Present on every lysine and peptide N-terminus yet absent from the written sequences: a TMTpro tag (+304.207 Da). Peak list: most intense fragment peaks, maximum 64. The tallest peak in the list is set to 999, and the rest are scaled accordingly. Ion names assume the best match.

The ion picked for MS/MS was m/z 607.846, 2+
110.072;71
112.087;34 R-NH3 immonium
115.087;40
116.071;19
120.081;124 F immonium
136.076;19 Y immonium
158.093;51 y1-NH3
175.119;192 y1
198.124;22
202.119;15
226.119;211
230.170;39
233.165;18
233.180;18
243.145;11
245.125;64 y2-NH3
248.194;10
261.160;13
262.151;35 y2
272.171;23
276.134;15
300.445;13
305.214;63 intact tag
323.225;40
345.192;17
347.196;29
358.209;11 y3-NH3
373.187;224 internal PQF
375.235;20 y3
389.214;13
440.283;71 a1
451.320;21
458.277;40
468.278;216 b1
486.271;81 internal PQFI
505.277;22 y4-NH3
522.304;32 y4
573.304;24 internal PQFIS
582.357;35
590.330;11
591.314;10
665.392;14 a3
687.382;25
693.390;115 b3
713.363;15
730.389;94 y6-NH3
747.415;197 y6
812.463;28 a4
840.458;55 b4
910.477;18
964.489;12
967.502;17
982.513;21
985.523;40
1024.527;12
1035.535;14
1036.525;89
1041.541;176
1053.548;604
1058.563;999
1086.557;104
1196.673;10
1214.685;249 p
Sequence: YPQFISR
Probability: 99%
Not ruled out: -
Modified residues: only the fixed ones
Molecular formula: C51[13C]7H88N12[15N]2O14
Cleavages seen: 5 of 6
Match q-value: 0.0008
Protein: 4-aminobutyrate aminotransferase, mitochondrial (ABAT, P80404)
Measured neutral mass: 1213.677 Da

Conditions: The sample was obtained from Homo sapiens. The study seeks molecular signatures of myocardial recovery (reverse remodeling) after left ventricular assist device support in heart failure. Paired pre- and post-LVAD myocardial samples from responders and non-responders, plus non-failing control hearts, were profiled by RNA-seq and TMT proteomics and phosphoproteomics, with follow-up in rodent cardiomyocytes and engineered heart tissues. The digestion used trypsin. Instrument | Q Exactive HF-X. Fragment peaks have been charge-reduced to 1+ wherever their charge could be determined.